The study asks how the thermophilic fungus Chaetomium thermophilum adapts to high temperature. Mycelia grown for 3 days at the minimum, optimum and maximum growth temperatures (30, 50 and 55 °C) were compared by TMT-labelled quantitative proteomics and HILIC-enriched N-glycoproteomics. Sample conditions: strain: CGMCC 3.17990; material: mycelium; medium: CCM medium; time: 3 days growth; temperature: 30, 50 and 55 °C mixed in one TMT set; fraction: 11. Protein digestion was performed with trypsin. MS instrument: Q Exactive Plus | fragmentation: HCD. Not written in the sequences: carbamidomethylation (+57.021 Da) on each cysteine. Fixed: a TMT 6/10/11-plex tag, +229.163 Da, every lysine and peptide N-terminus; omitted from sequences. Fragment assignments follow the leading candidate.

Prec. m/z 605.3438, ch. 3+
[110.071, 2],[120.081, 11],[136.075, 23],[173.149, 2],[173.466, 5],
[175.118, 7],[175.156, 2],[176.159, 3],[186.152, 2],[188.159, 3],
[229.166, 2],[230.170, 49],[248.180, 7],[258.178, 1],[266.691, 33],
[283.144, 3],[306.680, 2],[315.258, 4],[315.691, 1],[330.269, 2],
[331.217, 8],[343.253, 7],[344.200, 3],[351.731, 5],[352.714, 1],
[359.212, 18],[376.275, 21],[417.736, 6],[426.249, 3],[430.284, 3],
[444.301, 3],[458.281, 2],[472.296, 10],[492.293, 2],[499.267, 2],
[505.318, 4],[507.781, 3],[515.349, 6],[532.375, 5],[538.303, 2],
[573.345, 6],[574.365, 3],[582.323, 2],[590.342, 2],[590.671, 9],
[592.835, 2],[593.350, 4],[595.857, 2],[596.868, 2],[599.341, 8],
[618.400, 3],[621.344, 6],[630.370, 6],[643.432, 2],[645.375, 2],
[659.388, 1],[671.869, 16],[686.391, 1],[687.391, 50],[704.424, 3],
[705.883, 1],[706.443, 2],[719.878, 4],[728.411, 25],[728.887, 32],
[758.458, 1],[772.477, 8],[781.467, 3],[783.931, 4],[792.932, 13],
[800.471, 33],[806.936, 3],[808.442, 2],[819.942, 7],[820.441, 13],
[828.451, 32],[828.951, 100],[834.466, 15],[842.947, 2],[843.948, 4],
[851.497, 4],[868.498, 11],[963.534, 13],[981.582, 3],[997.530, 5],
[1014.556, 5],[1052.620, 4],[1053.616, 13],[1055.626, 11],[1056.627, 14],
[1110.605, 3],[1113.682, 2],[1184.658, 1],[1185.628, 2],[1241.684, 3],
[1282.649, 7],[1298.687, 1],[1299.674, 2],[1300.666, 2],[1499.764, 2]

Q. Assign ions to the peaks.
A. 376.275 (y1 +K); 532.375 (y2 +R); 266.691 (y2^2); 704.424 (y4 +GD); 352.714 (y4^2); 851.497 (y5 +F); 426.249 (y5^2); 1014.556 (y6 +Y); 507.781 (y6^2); 1184.658 (y8 +GI); 592.835 (y8^2); 1241.684 (y9 +G); 621.344 (y9^2); 671.869 (y10^2 +T); 728.411 (y11^2 +L); 359.212 (b1 +E); 472.296 (b2 +L); 573.345 (b3 +T); 630.370 (b4 +G); 687.391 (b5 +G); 800.471 (b6 +I); 963.534 (b7 +Y); 1110.605 (b8 +F); 1282.649 (b10 +GD); 719.878 (b11^2 +R); 515.349 (y2-NH3); 258.178 (y2-NH3^2); 315.691 (y3-NH3^2); 344.200 (y4-NH3^2); 834.466 (y5-NH3); 417.736 (y5-NH3^2); 997.530 (y6-NH3); 499.267 (y6-NH3^2); 331.217 (a1); 444.301 (a2); 659.388 (a5); 772.477 (a6); 599.341 (prec-H2O^3); 120.081 (F immonium); 136.075 (Y immonium); 230.170 (intact tag)

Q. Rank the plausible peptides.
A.
  ELTGGIYFGDRK 99%

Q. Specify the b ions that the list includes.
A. b1, b2, b3, b4, b5, b6, b7, b8, b10 and b11.

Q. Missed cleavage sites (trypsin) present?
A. Cleavage did not occur after R11; the total is 1.

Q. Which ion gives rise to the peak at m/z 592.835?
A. m/z 592.835 = y8^2; the last 8 residues (GIYFGDRK), charge 2+.